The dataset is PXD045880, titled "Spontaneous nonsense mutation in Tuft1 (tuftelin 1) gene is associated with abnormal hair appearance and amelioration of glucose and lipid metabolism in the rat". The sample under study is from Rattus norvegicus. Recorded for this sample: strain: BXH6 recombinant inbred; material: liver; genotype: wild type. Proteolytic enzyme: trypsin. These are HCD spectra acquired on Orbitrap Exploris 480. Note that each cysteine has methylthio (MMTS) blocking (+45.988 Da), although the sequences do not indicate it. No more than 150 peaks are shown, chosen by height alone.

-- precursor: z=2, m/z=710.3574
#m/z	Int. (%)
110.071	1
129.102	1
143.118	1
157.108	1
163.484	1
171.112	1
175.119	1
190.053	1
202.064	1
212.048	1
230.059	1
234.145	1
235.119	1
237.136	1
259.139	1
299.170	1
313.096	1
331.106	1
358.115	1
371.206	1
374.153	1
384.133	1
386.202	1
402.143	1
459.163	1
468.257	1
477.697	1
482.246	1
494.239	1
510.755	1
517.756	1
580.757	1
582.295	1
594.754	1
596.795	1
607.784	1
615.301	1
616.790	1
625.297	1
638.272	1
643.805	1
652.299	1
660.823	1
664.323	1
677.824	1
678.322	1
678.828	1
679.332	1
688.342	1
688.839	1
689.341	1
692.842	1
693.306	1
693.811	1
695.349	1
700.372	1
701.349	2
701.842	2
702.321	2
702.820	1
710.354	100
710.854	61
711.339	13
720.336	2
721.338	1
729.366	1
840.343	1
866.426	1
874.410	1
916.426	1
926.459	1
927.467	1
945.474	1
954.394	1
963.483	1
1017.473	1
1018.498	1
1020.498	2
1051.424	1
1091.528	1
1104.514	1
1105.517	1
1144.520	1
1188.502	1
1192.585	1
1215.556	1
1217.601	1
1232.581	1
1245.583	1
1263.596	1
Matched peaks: 175.12 y1 +R, 494.24 y4 +MST, 720.34 y6 +PE, 517.76 y9^2+ +TGR, 625.30 y11^2+ +QS, 660.82 y12^2+ +A, 171.11 b2 +VA, 299.17 b3 +Q, 386.20 b4 +S, 700.37 b7 +TGR, 926.46 b9 +PE, 1144.52 b11 +MS, 1245.58 b12 +T, 157.11 y1-H2O, 259.14 y2-NH3, 702.32 y6-H2O, 916.43 y8-NH3, 1017.47 y9-NH3, 1104.51 y10-NH3, 1232.58 y11-NH3, 616.79 y11-NH3^2+, 652.30 y12-NH3^2+, 143.12 a2, 701.35 precursor-H2O^2+, 701.84 precursor-NH3^2+, 710.35 precursor^2+, 710.85 precursor^2+ 13C, 721.34 y6 13C, 927.47 b9 13C, 1105.52 y10-NH3 13C
Call: VAQSTGRPEMSTR
Reliability: very high
Mods: none
Formula: C56H98N20O21S
Backbone bonds with an ion: 8 of 12
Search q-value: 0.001
Precursor neutral mass: 1418.700 Da